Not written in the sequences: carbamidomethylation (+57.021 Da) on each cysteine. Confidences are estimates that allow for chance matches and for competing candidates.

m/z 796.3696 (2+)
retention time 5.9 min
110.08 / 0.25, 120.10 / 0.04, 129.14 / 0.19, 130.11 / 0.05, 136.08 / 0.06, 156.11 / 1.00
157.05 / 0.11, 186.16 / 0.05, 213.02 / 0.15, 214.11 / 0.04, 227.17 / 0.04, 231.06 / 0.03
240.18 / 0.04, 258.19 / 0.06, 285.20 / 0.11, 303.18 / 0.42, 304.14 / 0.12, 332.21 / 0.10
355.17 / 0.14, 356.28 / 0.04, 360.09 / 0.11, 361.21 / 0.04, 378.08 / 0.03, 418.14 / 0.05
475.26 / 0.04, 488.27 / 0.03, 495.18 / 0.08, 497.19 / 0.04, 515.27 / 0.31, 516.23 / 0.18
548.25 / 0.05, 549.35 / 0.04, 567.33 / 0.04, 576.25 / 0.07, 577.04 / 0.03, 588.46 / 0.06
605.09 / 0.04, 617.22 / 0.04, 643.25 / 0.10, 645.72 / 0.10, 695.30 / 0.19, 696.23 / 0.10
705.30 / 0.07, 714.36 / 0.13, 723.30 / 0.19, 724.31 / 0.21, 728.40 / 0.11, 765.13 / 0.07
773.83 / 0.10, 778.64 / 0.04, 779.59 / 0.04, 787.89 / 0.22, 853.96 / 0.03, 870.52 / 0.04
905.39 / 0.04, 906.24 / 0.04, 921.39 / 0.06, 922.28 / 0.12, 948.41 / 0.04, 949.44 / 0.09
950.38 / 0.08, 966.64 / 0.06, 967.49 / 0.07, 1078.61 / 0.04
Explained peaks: 156.11 -> y1, 303.18 -> y2, 418.14 -> y3, 515.27 -> y4, 643.25 -> y5, 258.19 -> b2, 475.26 -> b4, 576.25 -> b5, 723.30 -> b6, 949.44 -> b8, 285.20 -> y2-H2O, 497.19 -> y4-H2O, 240.18 -> b2-H2O, 705.30 -> b6-H2O, 129.14 -> a1, 548.25 -> a5, 695.30 -> a6, 110.08 -> Imm-H, 120.10 -> Imm-F
Match: RTGCTFPEKPDFH (very strong)
Precursor error: -0.2 ppm
Explained intensity: 50%
Neutral mass: 1590.725 Da

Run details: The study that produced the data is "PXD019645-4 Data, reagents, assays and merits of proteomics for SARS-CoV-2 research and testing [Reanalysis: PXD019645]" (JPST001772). Spectral libraries for DIA and PRM assays of viral proteins were also generated. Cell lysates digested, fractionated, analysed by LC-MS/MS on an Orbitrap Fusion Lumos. Enzyme: trypsin. Analysis was carried out on Orbitrap Fusion Lumos. Expect fragment mass errors of up to 0.5 m/z.